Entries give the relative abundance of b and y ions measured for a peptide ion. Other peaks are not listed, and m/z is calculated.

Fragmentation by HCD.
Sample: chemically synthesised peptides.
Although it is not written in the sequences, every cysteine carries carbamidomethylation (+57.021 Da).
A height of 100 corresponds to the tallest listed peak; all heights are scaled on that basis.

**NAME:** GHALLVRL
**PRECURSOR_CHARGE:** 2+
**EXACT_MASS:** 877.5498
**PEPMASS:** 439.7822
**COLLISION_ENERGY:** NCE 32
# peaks
(195.088; 87) = b2
(266.125; 27) = b3
(288.203; 3) = y2
(374.235; 1) = b7^2
(379.209; 4) = b4
(387.271; 11) = y3
(411.271; 10) = y7^2
(492.293; 2) = b5
(500.355; 29) = y4
(613.440; 40) = y5
(684.477; 100) = y6
END

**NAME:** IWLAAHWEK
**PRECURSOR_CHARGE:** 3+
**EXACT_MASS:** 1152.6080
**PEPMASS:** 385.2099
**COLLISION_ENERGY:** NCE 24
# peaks
(147.113; 14) = y1
(276.155; 3) = y2
(300.150; 10) = y4^2
(300.171; 35) = b2
(335.669; 15) = y5^2
(371.188; 27) = y6^2
(413.255; 1) = b3
(427.730; 87) = y7^2
(462.235; 19) = y3
(520.769; 45) = y8^2
(599.294; 17) = y4
(670.331; 40) = y5
(741.368; 100) = y6
(854.452; 24) = y7
END

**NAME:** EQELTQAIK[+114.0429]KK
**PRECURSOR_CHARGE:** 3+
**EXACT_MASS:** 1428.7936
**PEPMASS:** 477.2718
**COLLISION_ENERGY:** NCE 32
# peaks
(147.113; 10) = y1
(258.108; 10) = b2
(275.208; 11) = y2
(315.719; 4) = y4^2
(351.237; 9) = y5^2
(415.266; 17) = y6^2
(465.790; 100) = y7^2
(517.346; 31) = y3
(522.332; 41) = y8^2
(586.854; 42) = y9^2
(630.430; 34) = y4
(701.467; 60) = y5
(829.525; 18) = y6
(930.573; 21) = y7
END

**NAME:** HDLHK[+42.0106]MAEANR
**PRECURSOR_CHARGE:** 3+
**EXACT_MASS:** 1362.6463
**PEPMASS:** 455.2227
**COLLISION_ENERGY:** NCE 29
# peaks
(175.119; 14) = y1
(252.122; 9) = b4^2
(253.093; 14) = b2
(337.174; 95) = b5^2
(360.199; 24) = y3
(366.177; 25) = b3
(402.695; 21) = b6^2
(431.216; 7) = y7^2
(438.213; 14) = b7^2
(489.242; 37) = y4
(499.745; 13) = y8^2
(502.735; 4) = b8^2
(503.236; 31) = b4
(556.287; 2) = y9^2
(560.279; 100) = y5
(613.801; 13) = y10^2
(673.342; 8) = b5
(691.319; 86) = y6
(804.382; 8) = b6
(861.425; 30) = y7
END